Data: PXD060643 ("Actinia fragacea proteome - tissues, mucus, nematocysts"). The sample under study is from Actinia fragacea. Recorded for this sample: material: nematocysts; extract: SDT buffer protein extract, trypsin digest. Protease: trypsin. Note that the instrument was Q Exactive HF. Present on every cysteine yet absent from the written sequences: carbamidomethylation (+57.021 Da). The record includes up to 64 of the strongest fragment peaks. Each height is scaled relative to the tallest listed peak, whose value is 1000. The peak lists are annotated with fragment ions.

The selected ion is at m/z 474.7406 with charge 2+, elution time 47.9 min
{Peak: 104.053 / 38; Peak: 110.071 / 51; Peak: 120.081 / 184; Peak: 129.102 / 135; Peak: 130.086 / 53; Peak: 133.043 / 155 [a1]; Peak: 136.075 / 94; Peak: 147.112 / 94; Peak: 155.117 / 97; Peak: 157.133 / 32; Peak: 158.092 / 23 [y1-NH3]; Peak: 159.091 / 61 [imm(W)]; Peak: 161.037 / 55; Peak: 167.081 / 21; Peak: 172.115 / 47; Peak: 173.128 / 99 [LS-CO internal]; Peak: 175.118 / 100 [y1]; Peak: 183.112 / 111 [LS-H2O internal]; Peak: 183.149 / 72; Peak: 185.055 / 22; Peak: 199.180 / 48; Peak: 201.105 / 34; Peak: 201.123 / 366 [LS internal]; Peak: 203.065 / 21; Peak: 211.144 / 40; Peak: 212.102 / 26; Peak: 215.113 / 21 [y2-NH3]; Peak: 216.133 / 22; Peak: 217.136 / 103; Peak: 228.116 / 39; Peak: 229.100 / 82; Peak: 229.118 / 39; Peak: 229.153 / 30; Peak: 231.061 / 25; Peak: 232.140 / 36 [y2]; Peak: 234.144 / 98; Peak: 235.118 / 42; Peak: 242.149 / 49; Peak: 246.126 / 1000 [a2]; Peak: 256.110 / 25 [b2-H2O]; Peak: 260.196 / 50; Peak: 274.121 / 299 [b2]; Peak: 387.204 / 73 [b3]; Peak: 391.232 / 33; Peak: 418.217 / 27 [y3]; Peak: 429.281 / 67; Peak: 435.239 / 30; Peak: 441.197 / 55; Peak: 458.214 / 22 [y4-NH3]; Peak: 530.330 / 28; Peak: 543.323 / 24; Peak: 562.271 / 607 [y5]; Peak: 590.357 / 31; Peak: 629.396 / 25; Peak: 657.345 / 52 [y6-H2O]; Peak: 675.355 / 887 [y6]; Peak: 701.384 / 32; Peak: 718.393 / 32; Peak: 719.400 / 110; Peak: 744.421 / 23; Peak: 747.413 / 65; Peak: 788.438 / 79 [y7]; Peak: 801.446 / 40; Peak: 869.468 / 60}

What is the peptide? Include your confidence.
CLLSGWGR (prob. 0.99)

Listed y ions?
y1, y2, y3, y5, y6 and y7.